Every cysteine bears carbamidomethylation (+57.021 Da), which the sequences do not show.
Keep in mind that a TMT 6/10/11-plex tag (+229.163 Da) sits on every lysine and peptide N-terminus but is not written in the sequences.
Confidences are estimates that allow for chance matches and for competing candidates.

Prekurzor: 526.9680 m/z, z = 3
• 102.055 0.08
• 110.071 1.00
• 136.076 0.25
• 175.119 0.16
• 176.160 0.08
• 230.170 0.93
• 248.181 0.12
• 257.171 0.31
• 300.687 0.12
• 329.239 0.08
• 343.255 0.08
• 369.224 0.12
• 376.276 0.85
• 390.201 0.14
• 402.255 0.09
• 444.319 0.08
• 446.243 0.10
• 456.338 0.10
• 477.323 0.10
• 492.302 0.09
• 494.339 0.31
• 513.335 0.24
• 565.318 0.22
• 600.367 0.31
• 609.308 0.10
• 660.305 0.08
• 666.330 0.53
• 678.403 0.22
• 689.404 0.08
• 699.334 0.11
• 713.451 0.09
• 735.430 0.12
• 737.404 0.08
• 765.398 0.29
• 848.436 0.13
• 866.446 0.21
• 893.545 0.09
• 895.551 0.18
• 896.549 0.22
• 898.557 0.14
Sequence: ESYGVTLSHK, confident
Molecular formula: C65[13C]8H117N15[15N]2O21
Monoisotopic mass: 1577.8819 Da
Cleavages seen: 8 of 9
Source protein: OCIA domain-containing protein 1 (Ociad1, Q5XIG4)
Position in protein: 210-219
Protein's organism: Rattus norvegicus
Order taken from the database: E1-S2
Explained peaks: imm. H (110.07); cleaved tag (230.17); y1 (376.28); b4 (666.33); y3 (600.37); y2^2+ (257.17); b5 (765.40); imm. Y (136.08); y2 (513.34); y6-NH3 (896.55); b6 (866.45); y6-H2O (895.55); b6-H2O (848.44); y3^2+ (300.69); b3 (609.31); b2 (446.24); y4 (713.45); imm. E (102.06); a5 (737.40)

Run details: Organism(s): Rattus norvegicus. Sample conditions: strain: INS-1E; material: cell lysate; medium: Krebs-Ringer bicarbonate HEPES buffer; multiplexed conditions: high glucose 16.7 mM and low glucose 2.5 mM at 5, 30 and 60 min. Proteins were subjected to digestion with trypsin. Run on LTQ Orbitrap Elite.